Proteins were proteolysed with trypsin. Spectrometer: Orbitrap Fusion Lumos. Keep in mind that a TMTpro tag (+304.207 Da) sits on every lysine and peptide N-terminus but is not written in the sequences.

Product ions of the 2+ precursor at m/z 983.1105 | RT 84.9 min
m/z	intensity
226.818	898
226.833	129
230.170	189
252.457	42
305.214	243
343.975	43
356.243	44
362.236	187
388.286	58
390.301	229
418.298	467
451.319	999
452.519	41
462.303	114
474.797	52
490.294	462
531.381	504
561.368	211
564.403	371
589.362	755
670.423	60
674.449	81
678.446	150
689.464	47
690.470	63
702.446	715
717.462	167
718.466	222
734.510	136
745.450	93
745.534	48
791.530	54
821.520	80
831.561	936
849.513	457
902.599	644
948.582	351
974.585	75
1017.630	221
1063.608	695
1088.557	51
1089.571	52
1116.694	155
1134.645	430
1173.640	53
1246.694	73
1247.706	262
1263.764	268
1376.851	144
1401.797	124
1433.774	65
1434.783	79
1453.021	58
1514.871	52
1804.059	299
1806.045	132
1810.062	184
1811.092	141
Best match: GQVIFVDAPGLIK (probable)
Modifications: only the fixed ones | Chemical formula: C80[13C]14H155N17[15N]4O23 | Calculated mass: 1964.1956 Da | Precursor error: +5.5 ppm | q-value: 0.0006 | Protein match: GTPase Era (era, Q6MLR4) | Residues: 53-65 | Species: Bdellovibrio bacteriovorus
Peak identities:
226.818	898	unassigned
226.833	129	unassigned
230.170	189	unassigned
252.457	42	unassigned
305.214	243	cleaved tag
343.975	43	unassigned
356.243	44	unassigned
362.236	187	b1
388.286	58	unassigned
390.301	229	unassigned
418.298	467	unassigned
451.319	999	y1
452.519	41	unassigned
462.303	114	a2
474.797	52	unassigned
490.294	462	b2
531.381	504	unassigned
561.368	211	a3
564.403	371	y2
589.362	755	b3
670.423	60	unassigned
674.449	81	a4
678.446	150	unassigned
689.464	47	unassigned
690.470	63	unassigned
702.446	715	b4
717.462	167	unassigned
718.466	222	unassigned
734.510	136	y4
745.450	93	unassigned
745.534	48	unassigned
791.530	54	unassigned
821.520	80	a5
831.561	936	y5
849.513	457	b5
902.599	644	y6
948.582	351	b6
974.585	75	precursor-NH3^2+
1017.630	221	y7
1063.608	695	b7
1088.557	51	unassigned
1089.571	52	unassigned
1116.694	155	y8
1134.645	430	b8
1173.640	53	unassigned
1246.694	73	unassigned
1247.706	262	unassigned
1263.764	268	y9
1376.851	144	y10
1401.797	124	b11
1433.774	65	unassigned
1434.783	79	unassigned
1453.021	58	unassigned
1514.871	52	unassigned
1804.059	299	unassigned
1806.045	132	unassigned
1810.062	184	unassigned
1811.092	141	unassigned